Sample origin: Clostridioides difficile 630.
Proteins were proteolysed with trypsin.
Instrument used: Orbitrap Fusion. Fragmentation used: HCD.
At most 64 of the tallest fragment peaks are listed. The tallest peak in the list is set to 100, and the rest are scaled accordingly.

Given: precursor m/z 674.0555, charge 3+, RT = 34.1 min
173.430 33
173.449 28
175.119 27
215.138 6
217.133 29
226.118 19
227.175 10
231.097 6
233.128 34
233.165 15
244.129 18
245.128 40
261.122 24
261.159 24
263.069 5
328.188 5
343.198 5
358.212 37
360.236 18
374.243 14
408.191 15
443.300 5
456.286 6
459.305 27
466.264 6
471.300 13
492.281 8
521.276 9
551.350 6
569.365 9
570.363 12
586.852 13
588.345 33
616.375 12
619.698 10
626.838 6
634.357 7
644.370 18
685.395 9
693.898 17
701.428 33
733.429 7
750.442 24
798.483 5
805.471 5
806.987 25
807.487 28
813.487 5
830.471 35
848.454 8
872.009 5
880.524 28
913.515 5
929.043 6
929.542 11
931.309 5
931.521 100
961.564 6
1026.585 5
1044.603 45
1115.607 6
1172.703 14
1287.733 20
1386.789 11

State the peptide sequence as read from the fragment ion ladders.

At charge 3+, a precursor m/z of 674.0555 gives a neutral mass of 2019.145 Da.

y series, read from the C-terminus, starting from water plus a proton (19.018):
y1 175.119: +156.101 = R
y3 360.236: +185.117 = a gap that could be G + K
y4 459.305: +99.069 = V
y5 588.345: +129.040 = E
y6 701.428: +113.083 = L/I
y7 830.471: +129.043 = E
y8 931.521: +101.050 = T
y9 1044.603: +113.082 = L/I
y10 1172.703: +128.100 = K
y11 1287.733: +115.030 = D
y12 1386.789: +99.056 = V
Interval from the last y ion to the full peptide (MH+): 633.36 = a stretch that the mass alone does not identify

b ions read from the N-terminal end; the starting point is a proton (1.007):
b2 261.122: +260.115 = a gap that could be L/I + M(+15.99), or P + Y
b3 408.191: +147.069 = F
b4 521.276: +113.085 = L/I
b5 634.357: +113.081 = L/I
b6 733.429: +99.072 = V
b7 848.454: +115.025 = D

These steps get as far as (260.115 Da)FLLVDKLTELEV(185.117 Da)R, leaving the gaps open. Any L could be I.

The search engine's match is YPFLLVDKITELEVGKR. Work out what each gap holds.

260.115: YP, 260.116 by calculation
185.117: GK, 185.116 by calculation
Whole peptide: calculated 2019.140 Da, measured 2019.145.

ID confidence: 99%
Assignments: y1 (175.119); int IT (215.138); int PF-CO (217.133); int LL (227.175); int TE (231.097); a2 (233.128); int FL-CO (233.165); int DK (244.129); int PF (245.128); b2 (261.122); int FL (261.159); int LVD (328.188); int VDK (343.198); int PFL (358.212); y3 (360.236); int FLL (374.243); b3 (408.191); y4 (459.305); y8²⁺ (466.264); b4 (521.276); int PFLLV (570.363); y10²⁺ (586.852); y5 (588.345); y16³⁺ (619.698); b5 (634.357); y11²⁺ (644.370); y12-NH3²⁺ (685.395); y12²⁺ (693.898); y6 (701.428); b6 (733.429); y13²⁺ (750.442); y14²⁺ (806.987); y14²⁺ 13C (807.487); y7 (830.471); b7 (848.454); y15-NH3²⁺ (872.009); y15²⁺ (880.524); y8-H2O (913.515); y16²⁺ (929.043); y16²⁺ 13C (929.542); y8 (931.521); y9-H2O (1026.585); y9 (1044.603); y10 (1172.703); y11 (1287.733); y12 (1386.789)